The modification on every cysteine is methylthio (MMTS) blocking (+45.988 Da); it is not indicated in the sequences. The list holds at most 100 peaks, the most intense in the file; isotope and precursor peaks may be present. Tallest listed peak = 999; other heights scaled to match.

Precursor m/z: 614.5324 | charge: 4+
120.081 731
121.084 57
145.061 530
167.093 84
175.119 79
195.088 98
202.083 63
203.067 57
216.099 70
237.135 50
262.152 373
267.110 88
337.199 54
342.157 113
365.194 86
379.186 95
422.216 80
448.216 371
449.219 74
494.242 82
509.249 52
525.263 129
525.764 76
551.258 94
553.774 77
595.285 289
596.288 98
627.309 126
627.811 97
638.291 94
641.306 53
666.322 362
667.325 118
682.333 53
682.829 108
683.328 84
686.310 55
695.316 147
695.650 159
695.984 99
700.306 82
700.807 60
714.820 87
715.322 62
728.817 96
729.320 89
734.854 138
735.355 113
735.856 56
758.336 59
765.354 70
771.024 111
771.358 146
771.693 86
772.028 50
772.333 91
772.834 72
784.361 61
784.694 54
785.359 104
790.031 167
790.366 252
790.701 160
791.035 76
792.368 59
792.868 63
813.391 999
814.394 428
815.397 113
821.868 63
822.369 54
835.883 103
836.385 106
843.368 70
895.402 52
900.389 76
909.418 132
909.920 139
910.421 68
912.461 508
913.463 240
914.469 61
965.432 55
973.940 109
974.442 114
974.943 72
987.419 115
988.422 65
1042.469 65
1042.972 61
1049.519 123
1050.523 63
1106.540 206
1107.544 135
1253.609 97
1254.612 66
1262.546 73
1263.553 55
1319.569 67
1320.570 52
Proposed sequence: SGGGIHEFSDSQFGHVFAFGESR
Confidence in the match: almost certain, 99%
Mods: none; Formula: C109H151N31O35; Monoisotopic mass: 2454.0989 Da; Precursor error: +0.7 ppm; Cleavages seen: 19 of 22; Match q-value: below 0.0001
Fragment ions:
y1 175.119
y2 262.152
y4 448.216
y5 595.285
y6 666.322
y7 813.391
y8 912.461
y9 1049.519
y9++ 525.263
y10 1106.540
y10++ 553.774
y11 1253.609
y11++ 627.309
y13++ 734.854
y14++ 792.368
y15++ 835.883
y16++ 909.418
y17++ 973.940
y18++ 1042.469
y18+++ 695.316
y21+++ 771.024
y22+++ 790.031
b2 145.061
b3 202.083
b6 509.249
b7 638.291
b8 785.359
b10 987.419
b15++ 772.333
b16++ 821.868
b17++ 895.402
y4-NH3++ 216.099
y12-H2O++ 682.333
y12-NH3++ 682.829
internal GH-CO 167.093
internal GH 195.088
internal SD 203.067
internal HV 237.135
internal HE 267.110
internal FGH 342.157
internal GGIH 365.194
immonium F 120.081
immonium F 13C 121.084
y4 13C 449.219
y9++ 13C 525.764
y5 13C 596.288
y11++ 13C 627.811
y6 13C 667.325
y12-NH3++ 13C 683.328
y18+++ 13C 695.650
y18+++ 13C2 695.984
y13++ 13C 735.355
y13++ 13C2 735.856
y21+++ 13C 771.358
y21+++ 13C2 771.693
y21+++ 13C3 772.028
b15++ 13C 772.834
y22+++ 13C 790.366
y22+++ 13C2 790.701
y22+++ 13C3 791.035
y14++ 13C 792.868
y7 13C 814.394
y7 13C2 815.397
b16++ 13C 822.369
y15++ 13C 836.385
y16++ 13C 909.920
y16++ 13C2 910.421
y8 13C 913.463
y8 13C2 914.469
y17++ 13C 974.442
y17++ 13C2 974.943
b10 13C 988.422
y18++ 13C 1042.972
y9 13C 1050.523
y10 13C 1107.544
y11 13C 1254.612

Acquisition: Origin (species): Arabidopsis thaliana. Recorded for this sample: strain: Col-0; material: seedlings, 7-day-old; extract: streptavidin pull-down of biotinylated proteins, on-bead trypsin digest. The protease used was trypsin. Note that the data were acquired on Orbitrap Exploris 480 with HCD fragmentation.